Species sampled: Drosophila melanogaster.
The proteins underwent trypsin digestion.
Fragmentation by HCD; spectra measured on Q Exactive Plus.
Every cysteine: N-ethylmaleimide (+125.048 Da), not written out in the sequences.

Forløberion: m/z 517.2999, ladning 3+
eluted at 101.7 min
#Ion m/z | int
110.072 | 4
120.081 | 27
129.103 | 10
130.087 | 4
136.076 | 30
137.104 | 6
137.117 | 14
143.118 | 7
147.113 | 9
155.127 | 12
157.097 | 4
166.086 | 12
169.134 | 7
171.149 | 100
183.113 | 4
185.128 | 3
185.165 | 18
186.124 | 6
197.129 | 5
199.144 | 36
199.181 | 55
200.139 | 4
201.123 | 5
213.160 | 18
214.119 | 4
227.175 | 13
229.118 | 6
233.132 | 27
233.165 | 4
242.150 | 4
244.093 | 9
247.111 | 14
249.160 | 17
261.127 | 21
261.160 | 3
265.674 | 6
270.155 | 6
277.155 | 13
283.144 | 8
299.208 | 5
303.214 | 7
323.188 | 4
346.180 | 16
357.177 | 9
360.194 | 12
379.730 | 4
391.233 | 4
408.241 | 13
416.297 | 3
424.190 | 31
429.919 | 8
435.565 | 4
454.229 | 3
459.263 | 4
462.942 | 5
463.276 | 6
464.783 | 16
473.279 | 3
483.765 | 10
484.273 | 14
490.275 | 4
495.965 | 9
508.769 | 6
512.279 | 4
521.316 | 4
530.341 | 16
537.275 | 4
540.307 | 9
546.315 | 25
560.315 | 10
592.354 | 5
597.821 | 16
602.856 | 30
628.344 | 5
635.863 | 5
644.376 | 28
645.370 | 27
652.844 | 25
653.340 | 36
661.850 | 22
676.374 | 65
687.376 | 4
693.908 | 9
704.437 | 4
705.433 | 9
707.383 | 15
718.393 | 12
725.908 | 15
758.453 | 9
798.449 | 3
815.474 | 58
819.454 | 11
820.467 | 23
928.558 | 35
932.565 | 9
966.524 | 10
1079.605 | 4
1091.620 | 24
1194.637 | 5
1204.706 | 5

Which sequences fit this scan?
VVM(+15.99)LYLGLDNIRK [very strong, 99%]

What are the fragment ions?
- 129.103: y1-H2O
- 130.087: y1-NH3
- 136.076: Y immonium
- 147.113: y1
- 171.149: a2
- 199.144: b2
- 200.139: y3-NH3²⁺
- 201.123: int. LD-CO
- 229.118: int. LD
- 233.132: int. M(+15.99)L-CO
- 247.111: int. VM(+15.99)
- 249.160: int. LY-CO
- 261.127: int. M(+15.99)L
- 265.674: y4²⁺
- 277.155: int. LY
- 303.214: y2
- 323.188: y5²⁺
- 346.180: b3
- 360.194: int. VM(+15.99)L
- 379.730: y6²⁺
- 408.241: y7²⁺
- 416.297: y3
- 424.190: int. M(+15.99)LY
- 459.263: b4
- 464.783: y8²⁺
- 484.273: y12³⁺
- 495.965: precursor-CH4SO³⁺
- 530.341: y4
- 537.275: int. M(+15.99)LYL
- 546.315: y9²⁺
- 602.856: y10²⁺
- 628.344: y5-NH3
- 644.376: y11-CH4SO²⁺
- 645.370: y5
- 676.374: y11²⁺
- 693.908: y12-CH4SO²⁺
- 725.908: y12²⁺
- 758.453: y6
- 798.449: y7-NH3
- 815.474: y7
- 928.558: y8
- 1091.620: y9
- 1204.706: y10